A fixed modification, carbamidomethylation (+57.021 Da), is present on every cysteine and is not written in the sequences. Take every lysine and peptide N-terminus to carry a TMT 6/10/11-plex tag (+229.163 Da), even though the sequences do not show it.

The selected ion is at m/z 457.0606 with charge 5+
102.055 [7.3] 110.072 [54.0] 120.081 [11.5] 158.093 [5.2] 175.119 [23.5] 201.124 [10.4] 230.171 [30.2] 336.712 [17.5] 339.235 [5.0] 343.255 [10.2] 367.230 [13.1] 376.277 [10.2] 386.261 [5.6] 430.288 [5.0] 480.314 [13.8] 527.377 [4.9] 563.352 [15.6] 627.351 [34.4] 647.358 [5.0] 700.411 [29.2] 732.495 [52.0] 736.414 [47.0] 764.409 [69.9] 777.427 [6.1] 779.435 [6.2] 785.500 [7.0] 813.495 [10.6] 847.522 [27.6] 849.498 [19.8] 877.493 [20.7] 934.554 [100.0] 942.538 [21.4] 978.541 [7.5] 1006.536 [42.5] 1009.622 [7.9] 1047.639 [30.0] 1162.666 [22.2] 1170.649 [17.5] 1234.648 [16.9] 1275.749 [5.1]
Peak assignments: y6 = 934.554, b4 = 764.409, imm. H = 110.072, y4 = 732.495, a4 = 736.414, b6 = 1006.536, b3 = 627.351, whole tag = 230.171, y7 = 1047.639, b4-CH4SO = 700.411, y5 = 847.522, y1 = 175.119, y8 = 1162.666, b6-CH4SO = 942.538, b5 = 877.493, a5 = 849.498, b8-CH4SO = 1170.649, b8 = 1234.648, b3-CH4SO = 563.352, b2 = 480.314, b1 = 367.230, b5-CH4SO = 813.495, IS internal = 201.124, a6 = 978.541, imm. E = 102.055, y1-NH3 = 158.093, y9 = 1275.749, a1 = 339.235, SDSK internal = 647.358
Possible sequences:
  HLM[Oxidation]HLELDISDSKIR: 99%
Theoretical neutral mass: 2280.2666 Da
Error: +0.0 ppm
Matched intensity: 89%
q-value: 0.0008
Source protein: NADPH--cytochrome P450 reductase (POR, P16435)
Protein's organism: Homo sapiens
Neutral mass: 2280.267 Da
Residues whose order the peaks leave open: S12-I14

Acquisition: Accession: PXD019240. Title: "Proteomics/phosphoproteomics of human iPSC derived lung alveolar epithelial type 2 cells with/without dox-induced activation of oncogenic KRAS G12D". The sample was taken from Homo sapiens. Sample conditions: strain: iPSC line with NKX2-1 GFP and SFTPC tdTomato reporters; material: iPSC-derived alveolar epithelial type 2 cells; genotype: doxycycline-inducible KRAS G12D in AAVS1; extract: whole proteome; tmt mix: doxycycline vs vehicle. Enzyme used for proteolysis: trypsin. The measurements were made on Q Exactive HF-X. Peaks come from MaxQuant's processed lists, in which most multiply charged fragments are given as 1+.